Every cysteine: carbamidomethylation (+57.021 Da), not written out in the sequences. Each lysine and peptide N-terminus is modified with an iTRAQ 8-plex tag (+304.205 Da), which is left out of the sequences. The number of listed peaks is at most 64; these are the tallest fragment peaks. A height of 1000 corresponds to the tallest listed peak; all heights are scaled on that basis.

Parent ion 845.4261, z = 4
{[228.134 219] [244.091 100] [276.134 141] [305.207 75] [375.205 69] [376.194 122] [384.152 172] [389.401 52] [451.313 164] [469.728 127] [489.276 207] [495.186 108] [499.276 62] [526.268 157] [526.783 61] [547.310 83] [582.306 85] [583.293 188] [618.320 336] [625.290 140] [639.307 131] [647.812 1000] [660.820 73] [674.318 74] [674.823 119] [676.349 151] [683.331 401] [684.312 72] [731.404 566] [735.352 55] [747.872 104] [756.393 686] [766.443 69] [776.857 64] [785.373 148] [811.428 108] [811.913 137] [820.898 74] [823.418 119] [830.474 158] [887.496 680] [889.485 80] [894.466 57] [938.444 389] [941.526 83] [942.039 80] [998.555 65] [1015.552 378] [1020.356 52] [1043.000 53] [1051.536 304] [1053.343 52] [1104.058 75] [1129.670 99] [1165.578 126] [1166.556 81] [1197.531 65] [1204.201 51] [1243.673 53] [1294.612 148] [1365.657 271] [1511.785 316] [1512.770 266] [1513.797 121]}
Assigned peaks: y3 (376.194), y4 (489.276), y5 (618.320), y6 (731.404), y7 (830.474), y8 (887.496), y9 (1015.552), y11 (1243.673), y14 (1511.785), y14^2 (756.393), b2 (547.310), b3 (676.349), b4 (823.418), b5 (938.444), b6 (1051.536), b7 (1165.578), b8 (1294.612), b9 (1365.657), y9-H2O^2 (499.276), y14-NH3^2 (747.872), y15-H2O^2 (811.428), y15-NH3^2 (811.913), int. LN (228.134), int. NE (244.091), int. AFG (276.134), int. FGAV (375.205), int. PGND (384.152), int. PGNDLQ (625.290)
Potential peptides:
- NQEFDLNEAFGAVQPGNDLQGVIELNSR | confident, 99%
PTMs: only the fixed ones | Chemical formula: C139[13C]7H228N41[15N]O50 | Monoisotopic mass: 3377.6795 Da | Matched intensity: 58% | Bond coverage: 17 of 27 | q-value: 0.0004 | From protein: Uncharacterized protein (PHATRDRAFT_43716, B7FT77) | Protein's organism: Phaeodactylum tricornutum | Observed mass: 3377.675 Da

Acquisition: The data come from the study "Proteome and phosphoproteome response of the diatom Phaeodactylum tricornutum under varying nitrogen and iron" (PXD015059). Sample origin: Phaeodactylum tricornutum. The sample: material: cells. Digested with trypsin. MS instrument: LTQ Orbitrap Velos.